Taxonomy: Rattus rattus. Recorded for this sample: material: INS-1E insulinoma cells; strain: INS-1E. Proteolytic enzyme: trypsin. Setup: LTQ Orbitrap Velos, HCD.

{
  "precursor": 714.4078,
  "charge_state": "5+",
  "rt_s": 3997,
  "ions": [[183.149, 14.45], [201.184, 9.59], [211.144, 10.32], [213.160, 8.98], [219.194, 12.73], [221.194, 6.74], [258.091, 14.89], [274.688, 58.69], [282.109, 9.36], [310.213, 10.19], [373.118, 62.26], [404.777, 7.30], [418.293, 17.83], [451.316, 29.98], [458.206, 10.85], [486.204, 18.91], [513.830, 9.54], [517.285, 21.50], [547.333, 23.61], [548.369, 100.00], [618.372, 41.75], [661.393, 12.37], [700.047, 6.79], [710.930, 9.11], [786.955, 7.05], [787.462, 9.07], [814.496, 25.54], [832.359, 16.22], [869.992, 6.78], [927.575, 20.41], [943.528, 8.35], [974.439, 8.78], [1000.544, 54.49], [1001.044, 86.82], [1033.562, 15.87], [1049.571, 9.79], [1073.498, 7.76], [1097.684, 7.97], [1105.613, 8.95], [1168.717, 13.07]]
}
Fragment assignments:
y1 451.316
y2 548.369
y2++ 274.688
y6 1033.562
y6++ 517.285
b1 418.293
b2 547.333
b3 618.372
b5 814.496
b6 927.575
b8 1097.684
b9 1168.717
b16++ 1000.544
b18++ 1105.613
b13-H2O++ 786.955
internal PI-CO 183.149
internal PI 211.144
internal VL 213.160
internal PC[Carbamidomethyl] 258.091
internal PVL 310.213
internal PC[Carbamidomethyl]D 373.118
internal LPC[Carbamidomethyl]D 486.204
b13-H2O++ isotope 787.462
b16++ isotope 1001.044
ID: [iTRAQ8plex]-LEAPVLVAAPHSTFFDPIVLLPC[Carbamidomethyl]DLPK[iTRAQ8plex] - 90%
Formula: C154[13C]14H267N37[15N]2O43S
Calculated mass: 3567.0036 Da
Error: -0.3 ppm
Bonds covered: 12 of 26
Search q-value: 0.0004
Measured neutral mass: 3567.003 Da